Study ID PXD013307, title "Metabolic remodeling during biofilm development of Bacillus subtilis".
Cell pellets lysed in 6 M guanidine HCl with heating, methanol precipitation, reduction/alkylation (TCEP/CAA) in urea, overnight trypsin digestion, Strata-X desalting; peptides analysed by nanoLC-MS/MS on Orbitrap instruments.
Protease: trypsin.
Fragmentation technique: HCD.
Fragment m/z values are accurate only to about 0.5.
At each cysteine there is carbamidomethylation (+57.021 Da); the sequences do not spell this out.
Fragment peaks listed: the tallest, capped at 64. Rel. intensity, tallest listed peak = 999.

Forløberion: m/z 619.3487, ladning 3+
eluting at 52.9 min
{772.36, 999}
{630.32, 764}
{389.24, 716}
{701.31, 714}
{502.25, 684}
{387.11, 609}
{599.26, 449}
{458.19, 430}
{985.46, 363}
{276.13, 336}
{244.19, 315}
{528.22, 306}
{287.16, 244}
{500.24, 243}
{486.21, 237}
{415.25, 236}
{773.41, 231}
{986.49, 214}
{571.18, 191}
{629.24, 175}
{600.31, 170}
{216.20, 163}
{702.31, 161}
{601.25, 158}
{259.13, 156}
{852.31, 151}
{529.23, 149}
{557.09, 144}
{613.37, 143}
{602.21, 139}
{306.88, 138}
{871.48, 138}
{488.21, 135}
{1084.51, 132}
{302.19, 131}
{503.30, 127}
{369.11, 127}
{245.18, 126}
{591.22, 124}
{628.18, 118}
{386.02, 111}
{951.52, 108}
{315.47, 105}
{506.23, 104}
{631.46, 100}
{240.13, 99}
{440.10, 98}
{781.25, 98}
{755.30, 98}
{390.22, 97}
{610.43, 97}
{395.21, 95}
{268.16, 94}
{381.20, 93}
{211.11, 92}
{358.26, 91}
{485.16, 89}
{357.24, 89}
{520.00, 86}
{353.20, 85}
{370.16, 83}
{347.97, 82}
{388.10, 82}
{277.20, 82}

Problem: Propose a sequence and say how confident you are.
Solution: FGPIIAPSSDVAAQIITR
Estimated confidence: 0.99

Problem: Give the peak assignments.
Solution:
y2 276.13
b3 302.19
y3 389.24
y3 iso1 390.22
b4 415.25
a5 500.24
y4 502.25
y4 iso1 503.30
b5 528.22
b6 599.26
b6 iso1 600.31
y12++ 629.24
y5 630.32
y5 iso1 631.46
y6 701.31
y6 iso1 702.31
y7 772.36
y7 iso1 773.41
y8 871.48
b10 985.46
b11 1084.51